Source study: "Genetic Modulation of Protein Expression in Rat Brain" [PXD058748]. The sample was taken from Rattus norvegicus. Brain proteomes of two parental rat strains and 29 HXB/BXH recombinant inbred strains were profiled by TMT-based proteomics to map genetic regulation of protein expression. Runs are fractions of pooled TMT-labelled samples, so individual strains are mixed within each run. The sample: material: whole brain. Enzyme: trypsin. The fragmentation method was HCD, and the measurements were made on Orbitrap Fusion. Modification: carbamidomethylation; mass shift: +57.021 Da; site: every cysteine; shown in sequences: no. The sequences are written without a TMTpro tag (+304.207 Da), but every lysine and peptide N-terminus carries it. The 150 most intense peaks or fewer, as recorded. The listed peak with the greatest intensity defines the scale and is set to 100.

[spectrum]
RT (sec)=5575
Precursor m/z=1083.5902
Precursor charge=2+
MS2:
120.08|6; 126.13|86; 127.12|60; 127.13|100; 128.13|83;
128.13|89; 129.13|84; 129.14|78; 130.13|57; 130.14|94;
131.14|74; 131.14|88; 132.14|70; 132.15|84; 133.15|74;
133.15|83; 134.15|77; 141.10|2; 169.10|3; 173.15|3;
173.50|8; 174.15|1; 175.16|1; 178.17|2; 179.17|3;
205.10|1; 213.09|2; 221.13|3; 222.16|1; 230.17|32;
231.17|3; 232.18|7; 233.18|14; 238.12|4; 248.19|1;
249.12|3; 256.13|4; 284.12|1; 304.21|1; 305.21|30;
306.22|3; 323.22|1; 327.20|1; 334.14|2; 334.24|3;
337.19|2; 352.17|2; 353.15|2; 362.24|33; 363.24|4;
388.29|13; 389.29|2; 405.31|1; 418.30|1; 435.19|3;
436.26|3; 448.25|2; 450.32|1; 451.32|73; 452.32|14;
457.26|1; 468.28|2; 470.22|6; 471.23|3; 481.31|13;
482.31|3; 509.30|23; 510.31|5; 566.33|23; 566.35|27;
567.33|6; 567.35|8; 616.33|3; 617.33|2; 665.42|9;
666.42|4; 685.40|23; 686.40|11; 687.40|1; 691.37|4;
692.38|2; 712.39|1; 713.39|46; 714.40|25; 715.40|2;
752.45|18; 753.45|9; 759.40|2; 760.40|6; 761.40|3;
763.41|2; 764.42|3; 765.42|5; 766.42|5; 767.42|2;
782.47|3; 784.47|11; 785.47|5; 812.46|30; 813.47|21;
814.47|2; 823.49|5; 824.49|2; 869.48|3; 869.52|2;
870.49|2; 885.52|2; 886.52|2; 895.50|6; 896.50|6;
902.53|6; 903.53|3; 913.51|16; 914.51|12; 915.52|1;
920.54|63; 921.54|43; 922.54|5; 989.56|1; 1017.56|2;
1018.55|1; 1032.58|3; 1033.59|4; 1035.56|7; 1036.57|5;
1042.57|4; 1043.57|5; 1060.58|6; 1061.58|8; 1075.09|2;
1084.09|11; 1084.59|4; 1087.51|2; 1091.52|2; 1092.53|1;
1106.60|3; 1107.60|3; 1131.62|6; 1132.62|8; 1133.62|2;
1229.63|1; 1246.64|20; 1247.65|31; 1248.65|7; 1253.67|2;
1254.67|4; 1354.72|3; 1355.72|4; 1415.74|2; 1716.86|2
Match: GFGFVTFADPASVDK (very strong)
Modified residues: only the fixed ones | Elemental formula: C89[13C]14H154N18[15N]4O28 | Precursor mass error: +0.2 ppm | Matched intensity: 89% | Bond coverage: 14 of 14
Fragment ions:
120.08 imm F
126.13 reporter
127.12 reporter
127.13 reporter
128.13 reporter
128.13 reporter
129.13 reporter
129.14 reporter
130.13 reporter
130.14 reporter
131.14 reporter
131.14 reporter
132.14 reporter
132.15 reporter
133.15 reporter
133.15 reporter
134.15 reporter
141.10 internal PA-CO
169.10 internal PA
205.10 internal FG
213.09 internal DP
221.13 internal TF-CO
238.12 internal PAS-H2O
249.12 internal TF
256.13 internal PAS
284.12 internal ADP
305.21 cleaved tag
306.22 cleaved tag M+1
334.14 internal FAD
334.24 a1
352.17 internal FGF
362.24 b1
363.24 b1 M+1
435.19 internal TFAD
451.32 y1
452.32 y1 M+1
470.22 internal PASVD
471.23 internal PASVD M+1
481.31 a2
482.31 a2 M+1
509.30 b2
510.31 b2 M+1
566.33 b3
566.35 y2
567.33 b3 M+1
567.35 y2 M+1
665.42 y3
666.42 y3 M+1
685.40 a4
686.40 a4 M+1
687.40 a4 M+2
713.39 b4
714.40 b4 M+1
715.40 b4 M+2
752.45 y4
753.45 y4 M+1
784.47 a5
785.47 a5 M+1
812.46 b5
813.47 b5 M+1
814.47 b5 M+2
823.49 y5
824.49 y5 M+1
885.52 a6
886.52 a6 M+1
895.50 b6-H2O
896.50 b6-H2O M+1
902.53 y6-H2O
903.53 y6-H2O M+1
913.51 b6
914.51 b6 M+1
915.52 b6 M+2
920.54 y6
921.54 y6 M+1
922.54 y6 M+2
1017.56 y7-H2O
1018.55 y7-H2O M+1
1032.58 a7
1033.59 a7 M+1
1035.56 y7
1036.57 y7 M+1
1042.57 b7-H2O
1060.58 b7
1106.60 y8
1107.60 y8 M+1
1131.62 b8
1246.64 b9
1253.67 y9
1354.72 y10
1355.72 y10 M+1